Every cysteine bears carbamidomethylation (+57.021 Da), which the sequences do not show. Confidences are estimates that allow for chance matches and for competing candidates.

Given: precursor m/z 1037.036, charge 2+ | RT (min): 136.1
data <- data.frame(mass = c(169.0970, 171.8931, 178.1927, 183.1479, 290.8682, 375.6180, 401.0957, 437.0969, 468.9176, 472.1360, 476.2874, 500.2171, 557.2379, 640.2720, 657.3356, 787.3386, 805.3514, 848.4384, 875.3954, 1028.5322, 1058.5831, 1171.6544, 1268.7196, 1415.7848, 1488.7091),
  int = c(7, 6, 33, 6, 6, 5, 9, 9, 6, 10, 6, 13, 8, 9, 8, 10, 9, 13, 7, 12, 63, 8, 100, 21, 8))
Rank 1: SSGSNQPFPIKPLSESKNR - 0.60
Observed mass: 2072.057 Da
Peak labels: b7-H2O (640.2720) | b8-H2O (787.3386) | b8 (805.3514) | precursor-NH3^2 (1028.5322) | y9 (1058.5831) | y11 (1268.7196) | y12 (1415.7848)

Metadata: Organism(s): Homo sapiens. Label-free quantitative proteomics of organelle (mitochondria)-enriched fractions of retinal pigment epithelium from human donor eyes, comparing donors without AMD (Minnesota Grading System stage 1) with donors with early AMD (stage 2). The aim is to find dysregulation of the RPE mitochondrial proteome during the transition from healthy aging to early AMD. Conditions of this sample: material: retinal pigment epithelium, organelle-enriched fraction; clinical group: no AMD (Minnesota Grading System stage 1). Protein cleavage by trypsin. The instrument used was Orbitrap Fusion Lumos.